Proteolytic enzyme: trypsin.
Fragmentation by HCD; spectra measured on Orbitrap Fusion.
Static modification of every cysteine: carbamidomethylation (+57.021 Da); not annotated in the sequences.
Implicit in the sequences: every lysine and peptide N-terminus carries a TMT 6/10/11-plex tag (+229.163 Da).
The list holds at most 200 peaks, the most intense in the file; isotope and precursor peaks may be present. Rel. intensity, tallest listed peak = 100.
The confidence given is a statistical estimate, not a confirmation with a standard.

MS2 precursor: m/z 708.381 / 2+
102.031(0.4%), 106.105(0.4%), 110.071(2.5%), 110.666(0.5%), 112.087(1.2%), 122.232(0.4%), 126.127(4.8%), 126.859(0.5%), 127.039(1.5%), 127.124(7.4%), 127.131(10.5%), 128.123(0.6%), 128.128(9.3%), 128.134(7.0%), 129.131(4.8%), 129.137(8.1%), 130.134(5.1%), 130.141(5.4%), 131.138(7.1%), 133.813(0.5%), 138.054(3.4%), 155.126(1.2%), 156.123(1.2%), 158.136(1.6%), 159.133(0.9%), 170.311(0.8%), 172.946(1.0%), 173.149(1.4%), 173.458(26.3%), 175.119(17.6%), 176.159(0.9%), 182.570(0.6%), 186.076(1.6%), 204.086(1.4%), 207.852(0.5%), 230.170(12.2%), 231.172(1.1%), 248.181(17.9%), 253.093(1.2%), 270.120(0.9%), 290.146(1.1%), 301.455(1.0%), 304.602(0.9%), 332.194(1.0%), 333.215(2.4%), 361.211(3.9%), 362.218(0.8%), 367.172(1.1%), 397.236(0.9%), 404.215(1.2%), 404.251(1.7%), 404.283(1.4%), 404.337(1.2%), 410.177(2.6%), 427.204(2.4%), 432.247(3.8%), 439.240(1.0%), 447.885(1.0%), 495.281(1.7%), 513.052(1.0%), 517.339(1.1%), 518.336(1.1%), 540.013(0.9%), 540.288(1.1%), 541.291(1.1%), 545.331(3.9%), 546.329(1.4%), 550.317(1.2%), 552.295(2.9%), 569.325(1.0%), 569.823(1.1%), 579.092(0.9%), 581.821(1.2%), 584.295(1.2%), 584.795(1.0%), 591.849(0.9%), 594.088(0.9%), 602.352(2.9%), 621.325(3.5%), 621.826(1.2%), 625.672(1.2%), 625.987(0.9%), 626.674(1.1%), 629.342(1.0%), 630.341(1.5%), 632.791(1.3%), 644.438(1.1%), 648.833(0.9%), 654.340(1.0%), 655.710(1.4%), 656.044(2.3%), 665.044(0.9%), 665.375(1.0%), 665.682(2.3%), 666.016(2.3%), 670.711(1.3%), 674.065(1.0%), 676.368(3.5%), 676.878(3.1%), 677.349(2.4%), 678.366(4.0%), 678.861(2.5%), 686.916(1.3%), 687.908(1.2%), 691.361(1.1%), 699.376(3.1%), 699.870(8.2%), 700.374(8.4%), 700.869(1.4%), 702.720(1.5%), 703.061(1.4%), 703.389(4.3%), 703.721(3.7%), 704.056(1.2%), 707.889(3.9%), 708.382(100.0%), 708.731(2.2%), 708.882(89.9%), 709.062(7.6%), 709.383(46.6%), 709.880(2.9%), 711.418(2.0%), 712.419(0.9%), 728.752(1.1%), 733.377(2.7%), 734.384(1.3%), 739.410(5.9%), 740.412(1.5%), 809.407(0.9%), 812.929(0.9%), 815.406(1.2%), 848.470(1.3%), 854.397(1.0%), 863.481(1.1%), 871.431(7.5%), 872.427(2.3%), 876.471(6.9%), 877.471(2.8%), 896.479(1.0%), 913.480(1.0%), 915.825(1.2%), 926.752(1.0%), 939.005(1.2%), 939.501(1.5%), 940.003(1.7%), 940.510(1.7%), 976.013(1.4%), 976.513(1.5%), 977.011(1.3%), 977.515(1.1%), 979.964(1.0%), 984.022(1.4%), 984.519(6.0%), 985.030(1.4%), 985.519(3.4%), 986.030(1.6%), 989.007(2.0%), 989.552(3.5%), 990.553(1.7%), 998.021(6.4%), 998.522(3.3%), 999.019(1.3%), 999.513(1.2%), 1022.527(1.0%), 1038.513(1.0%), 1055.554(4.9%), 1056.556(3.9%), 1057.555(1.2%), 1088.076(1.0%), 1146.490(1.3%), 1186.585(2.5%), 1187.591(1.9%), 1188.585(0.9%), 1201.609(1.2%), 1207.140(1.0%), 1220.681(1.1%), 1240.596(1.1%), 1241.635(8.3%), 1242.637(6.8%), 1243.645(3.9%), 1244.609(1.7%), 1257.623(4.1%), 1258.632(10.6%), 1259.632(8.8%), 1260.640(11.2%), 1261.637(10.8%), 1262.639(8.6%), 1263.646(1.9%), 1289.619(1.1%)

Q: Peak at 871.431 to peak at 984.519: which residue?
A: A gap of 113.088 fits leucine or isoleucine (L/I), residue mass 113.084.

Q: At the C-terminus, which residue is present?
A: Arginine [R].

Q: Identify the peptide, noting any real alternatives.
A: {"MAIGHHIHDR": "firm"}

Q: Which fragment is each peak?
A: 708.382 prec(2+), 708.882 prec(2+)+i, 709.383 prec(2+)+2i, 175.119 y1, 230.170 cleaved tag, 127.131 tag reporter, 128.128 tag reporter, 700.374 prec-NH3(2+)+i, 1241.635 b9, 699.870 prec-NH3(2+), 129.137 tag reporter, 871.431 y7, 127.124 tag reporter, 131.138 tag reporter, 128.134 tag reporter, 876.471 b6, 1242.637 b9+i, 984.519 y8, 739.410 b5, 130.141 tag reporter, 130.134 tag reporter, 1055.554 y9, 126.127 tag reporter, 129.131 tag reporter, 545.331 b3, 1056.556 y9+i, 361.211 b1, 1243.645 b9+2i, 432.247 b2, 621.325 b9(2+), 989.552 b7, 985.519 y8+i, 699.376 prec-H2O(2+), 602.352 b4, 709.880 prec(2+)+3i, 877.471 b6+i, 410.177 y3-NH3, 110.071 immonium H, 333.215 a1, 427.204 y3, 677.349 y5, 872.427 y7+i, 711.418 a5, 404.251 a2, 990.553 b7+i, 495.281 b7(2+), 740.412 b5+i, 700.869 prec-NH3(2+)+2i, 546.329 b3+i, 848.470 a6, 1057.555 y9+2i, 112.087 immonium R-NH3, 621.826 b9(2+)+i, 231.172 cleaved tag+i, 290.146 y2, 540.288 y4, 517.339 a3, 854.397 y7-NH3, 1038.513 y9-NH3, 712.419 a5+i, 362.218 b1+i, 128.123 tag reporter

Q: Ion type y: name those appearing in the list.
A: y1, y2, y3, y4, y5, y7, y8 and y9.

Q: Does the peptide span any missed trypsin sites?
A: No site was missed.